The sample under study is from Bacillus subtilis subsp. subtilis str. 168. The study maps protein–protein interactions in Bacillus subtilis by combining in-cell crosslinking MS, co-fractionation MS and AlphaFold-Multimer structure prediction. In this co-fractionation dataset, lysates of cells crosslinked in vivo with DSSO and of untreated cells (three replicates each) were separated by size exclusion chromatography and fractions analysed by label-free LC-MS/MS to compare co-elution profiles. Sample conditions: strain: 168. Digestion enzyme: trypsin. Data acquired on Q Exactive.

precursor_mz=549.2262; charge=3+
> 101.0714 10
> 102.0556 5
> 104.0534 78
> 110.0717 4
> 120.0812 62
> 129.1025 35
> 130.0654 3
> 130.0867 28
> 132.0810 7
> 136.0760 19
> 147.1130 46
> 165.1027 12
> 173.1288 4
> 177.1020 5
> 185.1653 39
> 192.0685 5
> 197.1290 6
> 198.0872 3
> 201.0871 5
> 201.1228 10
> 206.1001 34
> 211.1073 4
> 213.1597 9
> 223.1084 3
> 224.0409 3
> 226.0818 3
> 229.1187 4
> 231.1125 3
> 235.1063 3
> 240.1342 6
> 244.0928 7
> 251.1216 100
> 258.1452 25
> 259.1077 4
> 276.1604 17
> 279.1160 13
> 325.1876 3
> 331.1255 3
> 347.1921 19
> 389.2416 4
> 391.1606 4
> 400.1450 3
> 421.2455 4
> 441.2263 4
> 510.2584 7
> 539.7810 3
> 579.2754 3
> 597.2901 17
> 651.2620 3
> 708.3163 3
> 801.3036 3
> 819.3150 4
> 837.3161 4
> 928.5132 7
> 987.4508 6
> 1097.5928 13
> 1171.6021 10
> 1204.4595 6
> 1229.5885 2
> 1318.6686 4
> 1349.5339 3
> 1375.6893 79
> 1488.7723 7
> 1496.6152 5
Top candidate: MFQDSSLSESYAEK + an aluminium ion in place of three protons (+23.958 Da) (site open) [fairly confident, 90%]
Taxon: Bacillus subtilis
Neutral mass: 1644.657 Da
Marked peaks: immonium Q (101.07) | immonium E (102.06) | immonium M (104.05) | immonium F (120.08) | y1-H2O (129.10) | y1-NH3 (130.09) | immonium Y (136.08) | y1 (147.11) | SL-CO internal (173.13) | AE internal (201.09) | SL internal (201.12) | YA internal (235.11) | QD internal (244.09) | a2 (251.12) | y2-H2O (258.15) | y2 (276.16) | b2 (279.12) | QDS internal (331.13) | y3 (347.19) | FQD internal (391.16) | y4 (510.26) | y5-H2O (579.28) | y5 (597.29) | y7-H2O (819.32) | y7 (837.32) | y12-H2O (1349.53) | y13-H2O (1496.62)